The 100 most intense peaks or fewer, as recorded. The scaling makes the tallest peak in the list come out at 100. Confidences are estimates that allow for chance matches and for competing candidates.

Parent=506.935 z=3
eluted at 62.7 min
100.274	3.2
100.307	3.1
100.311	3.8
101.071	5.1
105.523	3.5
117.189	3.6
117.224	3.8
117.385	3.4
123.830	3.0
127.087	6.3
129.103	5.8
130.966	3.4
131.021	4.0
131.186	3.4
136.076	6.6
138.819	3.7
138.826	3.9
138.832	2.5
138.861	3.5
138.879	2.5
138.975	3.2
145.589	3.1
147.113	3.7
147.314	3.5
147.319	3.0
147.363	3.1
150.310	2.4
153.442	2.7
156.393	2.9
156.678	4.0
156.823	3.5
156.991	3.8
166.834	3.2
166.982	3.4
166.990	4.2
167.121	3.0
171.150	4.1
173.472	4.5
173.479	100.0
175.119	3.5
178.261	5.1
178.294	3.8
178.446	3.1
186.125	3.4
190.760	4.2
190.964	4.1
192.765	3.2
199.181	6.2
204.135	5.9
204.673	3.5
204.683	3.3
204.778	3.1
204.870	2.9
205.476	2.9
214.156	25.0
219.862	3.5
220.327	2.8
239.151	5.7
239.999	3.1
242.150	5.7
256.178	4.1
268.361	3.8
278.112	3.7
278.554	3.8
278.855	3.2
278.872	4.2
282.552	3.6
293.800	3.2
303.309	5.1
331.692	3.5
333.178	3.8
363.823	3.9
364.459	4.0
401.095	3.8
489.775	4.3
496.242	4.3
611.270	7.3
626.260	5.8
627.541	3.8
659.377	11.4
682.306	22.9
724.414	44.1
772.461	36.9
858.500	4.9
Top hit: VRPGISNIADYEGK
Chance of being right: 99%
Modifications: none; Observed mass: 1517.783 Da
Fragment assignments: 724.414 b(7), 682.306 y(6), 611.270 y(5), 136.076 imm Y, 204.135 y(2), 129.103 y(1)-H2O, 239.151 b(2)-NH3, 496.242 y(4), 256.178 b(2), 333.178 y(3), 147.113 y(1), 186.125 y(2)-H2O

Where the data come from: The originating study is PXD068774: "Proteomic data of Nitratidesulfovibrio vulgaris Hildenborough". The analysed material came from Nitratidesulfovibrio vulgaris str. Hildenborough. Proteins were cut into peptides with trypsin. Spectra were acquired by HCD fragmentation; the instrument was Orbitrap Fusion.